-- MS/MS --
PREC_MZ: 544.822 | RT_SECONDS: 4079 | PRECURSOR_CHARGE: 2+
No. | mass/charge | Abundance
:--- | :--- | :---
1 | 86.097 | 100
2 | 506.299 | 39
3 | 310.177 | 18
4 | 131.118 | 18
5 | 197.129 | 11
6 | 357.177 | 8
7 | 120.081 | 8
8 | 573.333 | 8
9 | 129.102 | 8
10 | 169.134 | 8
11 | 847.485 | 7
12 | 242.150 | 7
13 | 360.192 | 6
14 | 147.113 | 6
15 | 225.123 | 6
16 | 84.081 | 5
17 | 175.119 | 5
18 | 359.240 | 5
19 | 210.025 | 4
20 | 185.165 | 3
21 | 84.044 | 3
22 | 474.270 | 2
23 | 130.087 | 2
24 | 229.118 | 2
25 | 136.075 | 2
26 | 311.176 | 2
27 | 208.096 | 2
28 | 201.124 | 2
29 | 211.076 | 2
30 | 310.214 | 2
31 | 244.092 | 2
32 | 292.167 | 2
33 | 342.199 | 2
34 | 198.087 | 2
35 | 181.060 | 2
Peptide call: IQDLLPVYK (99%)
Mods: none
Molecular formula: C52H85N11O14
Calculated mass: 1087.6277 Da
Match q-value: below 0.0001
Residues whose order the peaks leave open: I1-Q2, P6-V7
Fragment ions:
147.11 y1
310.18 y2
506.30 y4
242.15 b2
357.18 b3
129.10 y1-H2O
130.09 y1-NH3
292.17 y2-H2O
225.12 b2-NH3
169.13 internal PV-CO
197.13 internal PV
201.12 internal DL-CO
229.12 internal DL
244.09 internal QD
310.21 internal LPV
360.19 internal PVY
84.04 Imm-Q-NH3
84.08 Imm-K-NH3
86.10 Imm-L/I
136.08 Imm-Y

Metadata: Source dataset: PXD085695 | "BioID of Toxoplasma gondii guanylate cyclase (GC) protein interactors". The sample analysed here came from Toxoplasma gondii RH. The study looks for proteins that interact with the Toxoplasma gondii guanylate cyclase (GC) complex using BioID proximity labeling. Tachyzoites expressing endogenously tagged GC-BirA-3HA and parental untagged tachyzoites were labeled with biotin, and biotinylated proteins were captured on streptavidin beads and identified by LC-MS/MS, with two biological replicates per line. Conditions of this sample: strain: RH; material: tachyzoites (purified from human foreskin fibroblasts); treatment: biotin 160 µM; time: 18 h; medium: D10 medium on human foreskin fibroblasts; extract: streptavidin pull-down of biotinylated proteins, on-bead trypsin digest. Digestion was done with trypsin. MS/MS acquired on Q Exactive.